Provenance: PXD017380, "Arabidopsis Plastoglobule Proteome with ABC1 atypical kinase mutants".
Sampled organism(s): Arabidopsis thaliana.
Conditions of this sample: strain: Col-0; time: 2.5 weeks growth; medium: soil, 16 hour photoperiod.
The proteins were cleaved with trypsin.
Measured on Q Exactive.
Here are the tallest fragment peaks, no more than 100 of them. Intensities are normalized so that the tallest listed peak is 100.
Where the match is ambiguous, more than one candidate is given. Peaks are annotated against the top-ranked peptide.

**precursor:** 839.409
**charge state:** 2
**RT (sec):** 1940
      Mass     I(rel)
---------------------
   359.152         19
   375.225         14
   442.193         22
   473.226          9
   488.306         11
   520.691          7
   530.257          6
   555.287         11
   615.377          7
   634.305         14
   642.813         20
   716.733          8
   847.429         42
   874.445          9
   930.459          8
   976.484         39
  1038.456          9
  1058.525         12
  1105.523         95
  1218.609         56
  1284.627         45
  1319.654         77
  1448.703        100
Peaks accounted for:
359.152,b3
375.225,y3
442.193,b4-H2O
473.226,internal ETLE
488.306,y4
555.287,b5-H2O
847.429,y7
976.484,y8
1105.523,y9
1218.609,y10
1319.654,y11
1448.703,y12
Matches:
* TQETLEEGC(pam)QLIDK (prob. 70%)
* none of these (prob. 30%)
Observed mass: 1676.803 Da